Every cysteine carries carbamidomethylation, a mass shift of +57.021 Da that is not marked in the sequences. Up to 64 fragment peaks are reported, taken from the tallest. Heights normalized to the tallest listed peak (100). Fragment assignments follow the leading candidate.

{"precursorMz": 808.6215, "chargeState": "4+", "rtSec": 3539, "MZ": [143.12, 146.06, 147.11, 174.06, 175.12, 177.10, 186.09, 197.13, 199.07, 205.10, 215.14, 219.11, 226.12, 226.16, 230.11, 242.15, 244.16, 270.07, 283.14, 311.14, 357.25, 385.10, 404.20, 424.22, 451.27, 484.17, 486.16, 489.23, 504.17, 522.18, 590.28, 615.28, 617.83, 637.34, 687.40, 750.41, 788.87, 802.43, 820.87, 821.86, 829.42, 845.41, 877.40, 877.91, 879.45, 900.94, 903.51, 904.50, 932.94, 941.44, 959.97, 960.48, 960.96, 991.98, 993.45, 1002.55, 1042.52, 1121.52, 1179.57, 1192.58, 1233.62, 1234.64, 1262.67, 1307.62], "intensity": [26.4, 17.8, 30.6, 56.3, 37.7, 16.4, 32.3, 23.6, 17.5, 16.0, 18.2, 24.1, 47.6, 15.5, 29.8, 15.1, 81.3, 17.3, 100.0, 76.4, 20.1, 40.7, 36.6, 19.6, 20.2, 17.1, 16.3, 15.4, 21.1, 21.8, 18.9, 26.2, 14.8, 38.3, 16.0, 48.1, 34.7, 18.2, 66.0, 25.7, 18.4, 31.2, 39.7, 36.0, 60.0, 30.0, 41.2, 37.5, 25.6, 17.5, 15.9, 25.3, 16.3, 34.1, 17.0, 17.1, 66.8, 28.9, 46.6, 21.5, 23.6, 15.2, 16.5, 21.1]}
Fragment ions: y1 at 175.12, b2-H2O at 199.07, y3 at 451.27, b4-H2O at 504.17, b4 at 522.18, y9++ at 590.28, y5 at 637.34, y6 at 750.41, y13-CH4SO++ at 788.87, y13++ at 820.87, y7 at 879.45, y15-NH3++ at 932.94, y15++ at 941.44, y16-CH4SO++ at 959.97, y16++ at 991.98, y8 at 1042.52, y9 at 1179.57, y10 at 1307.62
Putative IDs:
1) ESSW[Dioxidation]PQGFGQLTQLGM[Oxidation]EQHYELGEYIR: 0.40
2) another sequence or form: 0.60

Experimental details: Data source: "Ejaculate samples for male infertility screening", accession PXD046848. Sample: Homo sapiens. Experimental condition: material: seminal plasma; clinical group: healthy normozoospermic fertile. The digesting enzyme was trypsin. Spectra were acquired on Q Exactive HF.